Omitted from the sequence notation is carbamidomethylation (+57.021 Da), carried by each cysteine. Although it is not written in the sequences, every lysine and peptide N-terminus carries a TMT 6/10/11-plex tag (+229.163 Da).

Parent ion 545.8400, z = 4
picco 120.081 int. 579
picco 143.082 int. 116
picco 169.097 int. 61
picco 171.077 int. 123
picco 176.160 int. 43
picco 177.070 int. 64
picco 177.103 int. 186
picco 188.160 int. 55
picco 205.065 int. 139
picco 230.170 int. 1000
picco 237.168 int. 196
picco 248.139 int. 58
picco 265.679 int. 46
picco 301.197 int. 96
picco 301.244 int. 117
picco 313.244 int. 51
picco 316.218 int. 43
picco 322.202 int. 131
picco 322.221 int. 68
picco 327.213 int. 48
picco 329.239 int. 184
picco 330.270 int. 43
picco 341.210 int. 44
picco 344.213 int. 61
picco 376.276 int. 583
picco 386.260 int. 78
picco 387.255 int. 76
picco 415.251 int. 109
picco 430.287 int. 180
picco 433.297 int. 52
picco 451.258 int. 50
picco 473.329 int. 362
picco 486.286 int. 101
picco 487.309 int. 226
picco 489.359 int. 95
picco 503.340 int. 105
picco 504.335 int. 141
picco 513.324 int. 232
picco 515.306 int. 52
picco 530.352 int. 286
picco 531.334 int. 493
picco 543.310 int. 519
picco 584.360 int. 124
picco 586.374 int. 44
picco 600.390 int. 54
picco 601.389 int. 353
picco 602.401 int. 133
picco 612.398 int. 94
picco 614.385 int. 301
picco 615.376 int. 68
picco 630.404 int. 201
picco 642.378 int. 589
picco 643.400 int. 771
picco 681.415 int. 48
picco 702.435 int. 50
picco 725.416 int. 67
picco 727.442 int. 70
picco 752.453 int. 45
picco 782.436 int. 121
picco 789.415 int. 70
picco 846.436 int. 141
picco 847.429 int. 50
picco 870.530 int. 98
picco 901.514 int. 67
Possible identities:
#1 VTTVPPEKPATPQK (0.99)
Modified residues: only the fixed ones | Molecular formula: C91[13C]12H173N20[15N]3O27 | Calculated monoisotopic mass: 2179.3185 Da | Error: +5.7 ppm | Share of listed intensity explained: 40% | Cleavages seen: 9 of 13 | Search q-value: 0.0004 | Species: Mus musculus
Marked peaks: 376.276 y1+, 504.335 y2+, 601.389 y3+, 301.197 y3++, 702.435 y4+, 870.530 y6+, 584.360 y12+++, 329.239 b1+, 430.287 b2+, 531.334 b3+, 630.404 b4+, 487.309 y2-NH3+, 513.324 b3-H2O+, 612.398 b4-H2O+, 301.244 a1+, 503.340 a3+, 681.415 internal PPEK, 752.453 internal PEKPA, 230.170 whole tag

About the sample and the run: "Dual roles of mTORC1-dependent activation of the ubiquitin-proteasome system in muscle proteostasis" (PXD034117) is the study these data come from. The sample was obtained from Mus musculus. Sample conditions: material: skeletal muscle. Protein digestion was performed with trypsin. These spectra were measured on Q Exactive HF.